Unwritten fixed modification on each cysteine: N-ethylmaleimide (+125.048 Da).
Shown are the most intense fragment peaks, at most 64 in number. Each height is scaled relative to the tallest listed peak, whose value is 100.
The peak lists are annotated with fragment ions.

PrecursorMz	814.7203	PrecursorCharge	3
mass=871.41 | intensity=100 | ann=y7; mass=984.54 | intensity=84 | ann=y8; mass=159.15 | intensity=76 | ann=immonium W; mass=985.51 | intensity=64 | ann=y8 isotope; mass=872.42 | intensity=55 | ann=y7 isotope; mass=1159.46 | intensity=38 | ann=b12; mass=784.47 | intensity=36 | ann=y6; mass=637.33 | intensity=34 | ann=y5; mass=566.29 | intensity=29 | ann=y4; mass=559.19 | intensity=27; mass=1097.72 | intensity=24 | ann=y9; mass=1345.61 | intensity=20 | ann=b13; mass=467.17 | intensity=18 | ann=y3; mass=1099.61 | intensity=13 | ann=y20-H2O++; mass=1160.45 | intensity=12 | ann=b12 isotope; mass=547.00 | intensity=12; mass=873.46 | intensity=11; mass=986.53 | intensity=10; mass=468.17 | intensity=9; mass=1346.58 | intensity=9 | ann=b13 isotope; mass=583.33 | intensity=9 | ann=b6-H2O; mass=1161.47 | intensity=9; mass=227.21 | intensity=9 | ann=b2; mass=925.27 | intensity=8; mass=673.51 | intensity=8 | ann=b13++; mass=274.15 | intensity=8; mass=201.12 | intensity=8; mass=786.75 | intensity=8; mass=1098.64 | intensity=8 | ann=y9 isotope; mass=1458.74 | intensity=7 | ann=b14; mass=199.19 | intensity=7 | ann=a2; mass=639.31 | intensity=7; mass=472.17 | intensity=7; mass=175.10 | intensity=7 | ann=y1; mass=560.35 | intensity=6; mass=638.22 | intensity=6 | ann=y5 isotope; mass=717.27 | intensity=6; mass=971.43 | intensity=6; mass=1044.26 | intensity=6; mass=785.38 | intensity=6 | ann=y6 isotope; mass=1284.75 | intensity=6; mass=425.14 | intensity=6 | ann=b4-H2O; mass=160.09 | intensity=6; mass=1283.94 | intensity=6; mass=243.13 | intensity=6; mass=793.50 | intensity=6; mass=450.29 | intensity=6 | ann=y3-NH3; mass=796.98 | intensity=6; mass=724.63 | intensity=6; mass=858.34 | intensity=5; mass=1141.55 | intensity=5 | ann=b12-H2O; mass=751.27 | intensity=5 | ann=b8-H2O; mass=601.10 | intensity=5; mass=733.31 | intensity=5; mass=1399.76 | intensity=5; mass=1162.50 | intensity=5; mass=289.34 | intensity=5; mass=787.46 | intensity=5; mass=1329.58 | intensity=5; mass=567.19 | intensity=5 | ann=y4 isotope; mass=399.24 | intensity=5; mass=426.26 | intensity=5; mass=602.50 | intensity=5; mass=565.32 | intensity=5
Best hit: EPSEGTPASSTDWLLSFAVYER - firm, 99%
Matched intensity: 74% | Backbone bonds with an ion: 10 of 21 | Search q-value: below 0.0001 | Organism: Homo sapiens | Observed mass: 2441.139 Da | Order taken from the database: E1-P2, S3-D12, Y20-E21

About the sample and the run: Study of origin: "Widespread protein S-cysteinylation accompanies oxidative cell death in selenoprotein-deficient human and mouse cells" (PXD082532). The study's record names Homo sapiens and Mus musculus. Sample conditions: extract: in-gel tryptic digest. The sample was digested using trypsin. Recorded with HCD fragmentation (instrument: Orbitrap Fusion Lumos). Fragment m/z values are accurate only to about 0.5.